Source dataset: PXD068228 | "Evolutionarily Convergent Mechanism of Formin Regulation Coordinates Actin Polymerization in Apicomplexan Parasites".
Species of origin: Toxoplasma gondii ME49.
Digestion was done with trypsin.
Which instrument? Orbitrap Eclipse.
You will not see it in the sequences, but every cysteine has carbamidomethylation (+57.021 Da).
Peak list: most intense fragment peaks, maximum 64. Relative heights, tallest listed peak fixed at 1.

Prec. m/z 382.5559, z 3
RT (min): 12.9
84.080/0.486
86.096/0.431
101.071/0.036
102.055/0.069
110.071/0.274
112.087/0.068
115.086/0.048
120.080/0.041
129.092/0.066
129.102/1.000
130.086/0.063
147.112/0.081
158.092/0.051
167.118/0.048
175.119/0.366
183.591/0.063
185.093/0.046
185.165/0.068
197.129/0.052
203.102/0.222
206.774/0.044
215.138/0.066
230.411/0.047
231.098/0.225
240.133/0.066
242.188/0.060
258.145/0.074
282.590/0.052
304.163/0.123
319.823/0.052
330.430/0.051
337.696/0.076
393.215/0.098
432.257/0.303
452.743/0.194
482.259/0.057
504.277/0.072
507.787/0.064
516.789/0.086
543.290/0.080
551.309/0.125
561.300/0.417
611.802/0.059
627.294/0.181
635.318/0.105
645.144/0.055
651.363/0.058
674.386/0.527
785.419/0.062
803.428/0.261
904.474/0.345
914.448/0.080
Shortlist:
#1 LKTEIEKER, probability 0.99
Modifications: none
Error: +0.6 ppm
Intensity explained: 61%
Cleavages seen: 8 of 8
Taxon: Toxoplasma gondii
Peak labels:
84.080/0.486 "Imm-K-NH3"
86.096/0.431 "Imm-L/I"
101.071/0.036 "?"
102.055/0.069 "Imm-E"
110.071/0.274 "?"
112.087/0.068 "Imm-R-NH3"
115.086/0.048 "?"
120.080/0.041 "?"
129.092/0.066 "?"
129.102/1.000 "?"
130.086/0.063 "?"
147.112/0.081 "?"
158.092/0.051 "y1-NH3"
167.118/0.048 "?"
175.119/0.366 "y1"
183.591/0.063 "?"
185.093/0.046 "?"
185.165/0.068 "?"
197.129/0.052 "?"
203.102/0.222 "int(TE-CO)"
206.774/0.044 "?"
215.138/0.066 "?"
230.411/0.047 "?"
231.098/0.225 "int(TE)"
240.133/0.066 "int(EK-H2O)"
242.188/0.060 "b2"
258.145/0.074 "int(EK)"
282.590/0.052 "?"
304.163/0.123 "y2"
319.823/0.052 "?"
330.430/0.051 "?"
337.696/0.076 "y5(2+)"
393.215/0.098 "y6-H2O(2+)"
432.257/0.303 "y3"
452.743/0.194 "y7(2+)"
482.259/0.057 "?"
504.277/0.072 "?"
507.787/0.064 "y8-H2O(2+)"
516.789/0.086 "y8(2+)"
543.290/0.080 "y4-H2O"
551.309/0.125 "?"
561.300/0.417 "y4"
611.802/0.059 "?"
627.294/0.181 "?"
635.318/0.105 "?"
645.144/0.055 "?"
651.363/0.058 "?"
674.386/0.527 "y5"
785.419/0.062 "y6-H2O"
803.428/0.261 "y6"
904.474/0.345 "y7"
914.448/0.080 "?"